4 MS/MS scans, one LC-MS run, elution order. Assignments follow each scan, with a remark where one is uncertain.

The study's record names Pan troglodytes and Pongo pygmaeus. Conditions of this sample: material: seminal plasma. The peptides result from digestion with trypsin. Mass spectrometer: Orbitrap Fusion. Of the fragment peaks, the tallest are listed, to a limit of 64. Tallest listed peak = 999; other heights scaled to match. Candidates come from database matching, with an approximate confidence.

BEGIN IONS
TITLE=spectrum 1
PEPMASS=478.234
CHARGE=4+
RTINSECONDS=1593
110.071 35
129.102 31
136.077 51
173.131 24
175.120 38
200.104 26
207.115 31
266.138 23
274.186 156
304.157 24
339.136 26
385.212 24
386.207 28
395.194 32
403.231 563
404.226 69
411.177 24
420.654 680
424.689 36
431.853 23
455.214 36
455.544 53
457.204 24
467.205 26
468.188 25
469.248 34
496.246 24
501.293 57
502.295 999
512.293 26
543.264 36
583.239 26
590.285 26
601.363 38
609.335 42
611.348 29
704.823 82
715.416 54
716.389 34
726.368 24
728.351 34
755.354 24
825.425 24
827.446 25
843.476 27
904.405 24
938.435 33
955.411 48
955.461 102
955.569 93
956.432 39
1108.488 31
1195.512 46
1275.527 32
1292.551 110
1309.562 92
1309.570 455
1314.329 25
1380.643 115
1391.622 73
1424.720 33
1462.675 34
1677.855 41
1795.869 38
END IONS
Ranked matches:
1. NSHQN[+0.9840]KGHYQNVVEVR	possible, 40%
2. N[+0.9840]SHQNKGHYQNVVEVR	unlikely, 35%
3. NSHQ[+0.9840]NKGHYQNVVEVR	unlikely, 15%
Same sequence; the site is what is uncertain.
What each peak is, taking the likeliest candidate:
175.120	y1 +R
274.186	y2 +V
403.231	y3 +E
502.295	y4 +V
601.363	y5 +V
715.416	y6 +N
843.476	y7 +Q
1795.869	y15
339.136	b3 +NSH
467.205	b4 +Q
904.405	b8
1195.512	b10 +YQ
1309.570	b11 +N
704.823	b12^2 +V
385.212	y3-H2O
386.207	y3-NH3
1292.551	b11-NH3
1391.622	b12-NH3
468.188	int(SHQN[+0.9840])
110.071	imm(H)
136.077	imm(Y)

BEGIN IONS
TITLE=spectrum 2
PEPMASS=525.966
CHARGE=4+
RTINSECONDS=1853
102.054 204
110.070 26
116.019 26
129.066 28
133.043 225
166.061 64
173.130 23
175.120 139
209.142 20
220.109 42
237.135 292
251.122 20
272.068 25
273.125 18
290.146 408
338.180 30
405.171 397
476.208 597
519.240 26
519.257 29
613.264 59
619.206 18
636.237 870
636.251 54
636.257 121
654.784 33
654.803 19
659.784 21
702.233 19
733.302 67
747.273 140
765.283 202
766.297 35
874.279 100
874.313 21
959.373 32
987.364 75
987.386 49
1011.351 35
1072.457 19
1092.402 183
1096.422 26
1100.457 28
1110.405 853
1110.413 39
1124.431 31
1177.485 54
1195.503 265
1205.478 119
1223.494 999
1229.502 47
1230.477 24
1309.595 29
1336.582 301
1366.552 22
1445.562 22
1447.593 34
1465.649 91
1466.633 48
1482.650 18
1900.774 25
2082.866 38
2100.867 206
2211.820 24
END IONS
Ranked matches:
1. VHTEC[+71.0371]C[+57.0215]HGDLLEC[+57.0215]ADDR	likely, 70%
What each peak is:
175.120	y1 +R
290.146	y2 +D
405.171	y3 +D
476.208	y4 +A
636.237	y5 +C[+57.0215]
765.283	y6 +E
237.135	b2 +VH
338.180	b3 +T
1110.413	b9
1223.494	b10 +L
1336.582	b11 +L
1465.649	b12 +E
733.302	b12^2
619.206	y5-NH3
747.273	y6-H2O
1092.402	b9-H2O
1205.478	b10-H2O
659.784	b11-H2O^2
1447.593	b12-H2O
209.142	a2
1195.503	a10
2100.867	prec
102.054	imm(E)
110.070	imm(H)
133.043	imm(C(cam))

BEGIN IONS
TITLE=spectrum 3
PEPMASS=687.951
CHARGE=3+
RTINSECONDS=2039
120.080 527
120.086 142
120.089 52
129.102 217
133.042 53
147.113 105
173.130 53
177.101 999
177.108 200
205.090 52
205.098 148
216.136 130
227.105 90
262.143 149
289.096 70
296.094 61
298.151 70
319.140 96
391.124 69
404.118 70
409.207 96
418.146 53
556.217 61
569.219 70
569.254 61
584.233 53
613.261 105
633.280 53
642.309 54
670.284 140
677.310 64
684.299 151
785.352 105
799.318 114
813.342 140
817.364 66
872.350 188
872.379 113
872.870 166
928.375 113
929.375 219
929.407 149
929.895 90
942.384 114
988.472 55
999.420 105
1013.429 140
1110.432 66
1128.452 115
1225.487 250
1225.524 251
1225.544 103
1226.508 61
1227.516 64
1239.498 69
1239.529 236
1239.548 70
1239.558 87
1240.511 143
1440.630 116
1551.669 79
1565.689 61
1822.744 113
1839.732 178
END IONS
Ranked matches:
1. GFNC[+57.0215]E[+14.0157]SKPEAEETC[+57.0215]FDK	likely, 80%
2. GFNC[+57.0215]ESK[+14.0157]PEAEETC[+57.0215]FDK	unlikely, 5%
Same sequence; the site is what is uncertain.
What each peak is, taking the likeliest candidate:
147.113	y1 +K
262.143	y2 +D
409.207	y3 +F
670.284	y5 +TC[+57.0215]
799.318	y6 +E
928.375	y7 +E
999.420	y8 +A
1128.452	y9 +E
1225.487	y10 +P
613.261	y10^2
677.310	y11^2 +K
1440.630	y12 +S
872.350	y14^2 +C[+57.0215]E[+14.0157]
929.375	y15^2 +N
205.098	b2 +GF
319.140	b3 +N
129.102	y1-H2O
1110.432	y9-H2O
556.217	y9-NH3^2
1565.689	y13-H2O
1839.732	y15-H2O
177.101	a2
216.136	int(SK)
120.080	imm(F)
133.042	imm(C(cam))

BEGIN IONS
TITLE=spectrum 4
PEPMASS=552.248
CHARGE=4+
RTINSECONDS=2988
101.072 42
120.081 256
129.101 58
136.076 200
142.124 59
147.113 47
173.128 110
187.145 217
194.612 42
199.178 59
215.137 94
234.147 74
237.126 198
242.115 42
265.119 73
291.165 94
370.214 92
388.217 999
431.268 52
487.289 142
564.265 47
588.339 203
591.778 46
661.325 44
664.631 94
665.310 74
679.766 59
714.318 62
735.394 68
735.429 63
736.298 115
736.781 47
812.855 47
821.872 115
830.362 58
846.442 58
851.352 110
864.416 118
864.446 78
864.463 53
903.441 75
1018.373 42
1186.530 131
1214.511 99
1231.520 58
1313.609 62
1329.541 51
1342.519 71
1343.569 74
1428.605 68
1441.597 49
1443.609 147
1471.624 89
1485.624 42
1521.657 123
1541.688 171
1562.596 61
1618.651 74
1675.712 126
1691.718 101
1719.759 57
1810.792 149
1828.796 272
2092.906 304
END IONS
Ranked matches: none found